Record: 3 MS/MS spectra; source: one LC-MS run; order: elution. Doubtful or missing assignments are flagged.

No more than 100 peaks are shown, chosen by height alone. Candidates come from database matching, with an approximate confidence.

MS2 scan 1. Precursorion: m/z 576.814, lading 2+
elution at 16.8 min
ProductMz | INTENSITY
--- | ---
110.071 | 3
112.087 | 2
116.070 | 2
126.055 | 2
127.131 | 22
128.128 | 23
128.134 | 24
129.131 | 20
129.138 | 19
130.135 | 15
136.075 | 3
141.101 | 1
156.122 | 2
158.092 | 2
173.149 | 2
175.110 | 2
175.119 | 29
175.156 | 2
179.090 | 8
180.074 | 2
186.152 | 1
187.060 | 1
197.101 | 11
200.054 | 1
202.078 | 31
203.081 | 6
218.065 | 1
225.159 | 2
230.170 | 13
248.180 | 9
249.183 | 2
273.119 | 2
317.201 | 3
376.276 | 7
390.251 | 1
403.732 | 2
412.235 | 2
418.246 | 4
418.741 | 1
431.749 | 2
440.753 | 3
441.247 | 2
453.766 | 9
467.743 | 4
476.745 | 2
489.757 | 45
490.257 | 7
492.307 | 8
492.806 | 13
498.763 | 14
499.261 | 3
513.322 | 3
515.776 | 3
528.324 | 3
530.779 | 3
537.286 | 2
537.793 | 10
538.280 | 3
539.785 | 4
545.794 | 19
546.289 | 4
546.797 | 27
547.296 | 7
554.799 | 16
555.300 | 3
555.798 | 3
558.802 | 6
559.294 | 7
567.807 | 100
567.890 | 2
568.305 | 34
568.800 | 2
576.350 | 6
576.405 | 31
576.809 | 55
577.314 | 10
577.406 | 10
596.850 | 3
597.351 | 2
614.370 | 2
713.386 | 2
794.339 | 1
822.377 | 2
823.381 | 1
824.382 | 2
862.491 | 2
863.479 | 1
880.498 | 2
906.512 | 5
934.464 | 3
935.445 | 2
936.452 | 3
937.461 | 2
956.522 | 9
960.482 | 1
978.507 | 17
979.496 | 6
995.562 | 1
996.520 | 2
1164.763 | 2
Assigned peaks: no assignments
Putative peptide: no peptide assigned

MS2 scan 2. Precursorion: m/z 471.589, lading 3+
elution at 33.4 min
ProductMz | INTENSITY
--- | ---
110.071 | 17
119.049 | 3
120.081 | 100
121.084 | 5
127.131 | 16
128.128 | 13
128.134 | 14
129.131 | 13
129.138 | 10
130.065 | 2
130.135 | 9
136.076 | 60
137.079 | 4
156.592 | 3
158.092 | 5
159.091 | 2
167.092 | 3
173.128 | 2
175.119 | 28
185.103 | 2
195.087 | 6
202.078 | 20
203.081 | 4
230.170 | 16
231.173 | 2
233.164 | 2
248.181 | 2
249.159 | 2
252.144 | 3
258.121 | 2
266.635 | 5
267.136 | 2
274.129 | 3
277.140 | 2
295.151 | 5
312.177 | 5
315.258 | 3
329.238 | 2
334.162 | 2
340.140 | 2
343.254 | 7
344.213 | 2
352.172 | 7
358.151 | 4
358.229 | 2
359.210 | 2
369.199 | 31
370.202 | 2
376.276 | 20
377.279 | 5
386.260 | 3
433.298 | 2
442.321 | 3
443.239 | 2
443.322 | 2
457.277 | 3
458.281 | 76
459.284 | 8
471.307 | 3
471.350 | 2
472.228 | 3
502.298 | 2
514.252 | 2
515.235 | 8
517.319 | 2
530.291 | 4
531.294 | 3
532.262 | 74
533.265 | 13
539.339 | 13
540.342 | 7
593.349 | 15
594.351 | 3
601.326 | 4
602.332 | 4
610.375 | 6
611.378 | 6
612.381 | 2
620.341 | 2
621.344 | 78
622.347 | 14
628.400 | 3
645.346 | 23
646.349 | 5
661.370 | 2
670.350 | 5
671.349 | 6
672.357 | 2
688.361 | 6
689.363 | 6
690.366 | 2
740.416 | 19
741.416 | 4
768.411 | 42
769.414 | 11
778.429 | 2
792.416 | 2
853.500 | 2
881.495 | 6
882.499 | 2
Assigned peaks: 120.08 [imm. F]; 621.34 [b3]; 458.28 [b2]; 532.26 [y4]; 136.08 [imm. Y]; 768.41 [b4]; 369.20 [y3]; 175.12 [y1]; 645.35 [y5]; 740.42 [a4]; 110.07 [imm. H]; 230.17 [whole tag]; 127.13 [reporter ion]; 593.35 [a3]; 622.35 [b3 isotope]; 128.13 [reporter ion]; 129.13 [reporter ion]; 128.13 [reporter ion]; 533.27 [y4 isotope]; 769.41 [b4 isotope]; 129.14 [reporter ion]; 130.14 [reporter ion]; 459.28 [b2 isotope]; 515.24 [y4-NH3]; 343.25 [b1]; 352.17 [y3-NH3]; 195.09 [int. GH]; 881.50 [b5]; 121.08 [imm. F isotope]; 295.15 [y2-NH3]; 312.18 [y2]; 158.09 [y1-NH3]; 266.64 [y4++]; 646.35 [y5 isotope]; 741.42 [a4 isotope]; 358.15 [int. YGH]; 137.08 [imm. Y isotope]; 315.26 [a1]; 594.35 [a3 isotope]; 156.59 [y2++]; 167.09 [int. GH-CO]; 370.20 [y3 isotope]; 185.10 [y3++]; 258.12 [y4-NH3++]; 231.17 [whole tag isotope]; 267.14 [y4++ isotope]; 853.50 [a5]; 792.42 [y6]; 882.50 [b5 isotope]; 514.25 [y4-H2O]
Putative peptide: [+229.1629]-IDYFIYGHR - 0.98
Modifications: a TMT 6/10/11-plex tag on the N-terminus
Matched intensity: 81%
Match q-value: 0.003
Order not fixed by the main ion series: none

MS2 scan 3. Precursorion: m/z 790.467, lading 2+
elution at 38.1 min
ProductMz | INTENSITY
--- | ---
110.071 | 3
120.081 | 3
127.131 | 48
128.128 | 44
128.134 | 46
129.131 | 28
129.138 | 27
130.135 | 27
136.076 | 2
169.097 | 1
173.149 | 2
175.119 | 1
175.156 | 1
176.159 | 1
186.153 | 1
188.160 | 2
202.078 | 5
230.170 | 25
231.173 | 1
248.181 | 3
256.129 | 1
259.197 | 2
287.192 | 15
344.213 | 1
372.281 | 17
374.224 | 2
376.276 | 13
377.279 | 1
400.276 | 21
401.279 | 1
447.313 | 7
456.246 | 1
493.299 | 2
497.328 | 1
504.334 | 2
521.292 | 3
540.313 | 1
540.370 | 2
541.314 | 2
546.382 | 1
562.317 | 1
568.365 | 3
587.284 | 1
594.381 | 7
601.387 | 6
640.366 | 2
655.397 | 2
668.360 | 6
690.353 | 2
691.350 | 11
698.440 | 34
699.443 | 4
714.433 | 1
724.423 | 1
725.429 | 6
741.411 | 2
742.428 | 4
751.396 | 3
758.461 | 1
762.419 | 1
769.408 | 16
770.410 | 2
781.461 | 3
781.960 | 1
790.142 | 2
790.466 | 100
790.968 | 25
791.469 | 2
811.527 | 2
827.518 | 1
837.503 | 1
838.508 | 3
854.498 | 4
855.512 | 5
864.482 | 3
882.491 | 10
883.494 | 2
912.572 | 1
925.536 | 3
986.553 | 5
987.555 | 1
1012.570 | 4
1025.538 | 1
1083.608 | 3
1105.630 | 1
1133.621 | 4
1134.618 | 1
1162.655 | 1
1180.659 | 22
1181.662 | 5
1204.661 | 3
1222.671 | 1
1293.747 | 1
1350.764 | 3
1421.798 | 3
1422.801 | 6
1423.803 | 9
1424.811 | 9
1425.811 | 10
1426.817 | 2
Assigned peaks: 790.47 [precursor++]; 127.13 [reporter ion]; 128.13 [reporter ion]; 128.13 [reporter ion]; 129.13 [reporter ion]; 130.14 [reporter ion]; 129.14 [reporter ion]; 230.17 [whole tag]; 790.97 [precursor++ isotope]; 1180.66 [y9]; 400.28 [b2]; 372.28 [a2]; 287.19 [b1]; 376.28 [y1]; 447.31 [y2]; 594.38 [y3]; 986.55 [b8]; 855.51 [b7]; 1181.66 [y9 isotope]; 742.43 [b6]; 1012.57 [y7]; 1133.62 [b9]; 568.37 [b4]; 925.54 [y6]; 838.51 [y5]; 781.46 [precursor-H2O++]; 1204.66 [b10]; 1083.61 [y8]; 120.08 [imm. F]; 791.47 [precursor++ 2nd isotope]; 655.40 [b5]; 259.20 [a1]; 540.37 [a4]; 231.17 [whole tag isotope]; 1105.63 [a9]; 1293.75 [y10]; 377.28 [y1 isotope]; 401.28 [b2 isotope]; 827.52 [a7]; 256.13 [int. PAS]; 714.43 [a6]; 169.10 [int. PA]; 724.42 [b6-H2O]; 781.96 [precursor-H2O++ isotope]; 1134.62 [b9 isotope]; 456.25 [int. PASSL]; 837.50 [b7-H2O]; 497.33 [b3]; 587.28 [int. PASSLM]; 987.56 [b8 isotope]; 1162.66 [y9-H2O]
Putative peptide: [+229.1629]-GLPASSLMFAK[+229.1629] - 0.99
Modifications: a TMT 6/10/11-plex tag on the N-terminus and a TMT 6/10/11-plex tag on K11
Matched intensity: 74%
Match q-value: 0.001
Order not fixed by the main ion series: none

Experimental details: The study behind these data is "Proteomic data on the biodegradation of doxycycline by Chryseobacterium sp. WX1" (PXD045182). Source organism: Chryseobacterium sp. P567. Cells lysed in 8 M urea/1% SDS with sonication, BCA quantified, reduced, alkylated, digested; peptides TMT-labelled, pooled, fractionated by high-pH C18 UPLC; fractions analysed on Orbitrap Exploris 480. The sample: strain: WX1; material: cells; time: 24 h; medium: doxycycline degradation medium. Enzymatic digestion was performed using trypsin. Instrument used: Orbitrap Exploris 480. Fragmentation used: HCD.